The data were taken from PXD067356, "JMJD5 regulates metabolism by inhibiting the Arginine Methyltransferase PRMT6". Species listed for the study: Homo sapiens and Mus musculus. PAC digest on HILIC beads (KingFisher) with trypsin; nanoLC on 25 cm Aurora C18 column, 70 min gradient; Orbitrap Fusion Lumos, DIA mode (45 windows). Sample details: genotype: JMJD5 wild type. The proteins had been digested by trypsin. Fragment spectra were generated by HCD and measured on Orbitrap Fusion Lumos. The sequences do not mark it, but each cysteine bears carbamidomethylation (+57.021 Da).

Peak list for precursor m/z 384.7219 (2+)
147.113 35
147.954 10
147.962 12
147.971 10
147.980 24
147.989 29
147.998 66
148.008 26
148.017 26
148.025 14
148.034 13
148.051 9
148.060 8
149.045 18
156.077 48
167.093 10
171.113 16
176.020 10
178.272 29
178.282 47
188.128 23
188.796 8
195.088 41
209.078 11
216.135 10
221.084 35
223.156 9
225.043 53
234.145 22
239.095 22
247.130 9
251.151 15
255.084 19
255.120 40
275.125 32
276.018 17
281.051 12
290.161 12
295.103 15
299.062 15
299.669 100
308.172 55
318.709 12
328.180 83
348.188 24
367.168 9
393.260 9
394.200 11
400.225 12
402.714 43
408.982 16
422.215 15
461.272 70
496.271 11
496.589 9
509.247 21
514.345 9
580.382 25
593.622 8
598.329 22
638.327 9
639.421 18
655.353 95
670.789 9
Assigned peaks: 147.11 [y1+ +K] | 234.15 [y2+ +S] | 348.19 [y3+ +N] | 461.27 [y4+ +L] | 598.33 [y5+ +H] | 299.67 [y5++] | 655.35 [y6+ +G] | 328.18 [y6++] | 171.11 [b2+ +IG] | 308.17 [b3+ +H] | 216.14 [y2-H2O+] | 638.33 [y6-NH3+] | 290.16 [b3-H2O+] | 422.22 [internal-GHLN]
Top candidate: IGHLNSK (firm)
Matched intensity: 36%
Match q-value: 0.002
Precursor neutral mass: 767.429 Da
Residues the ladder does not order: none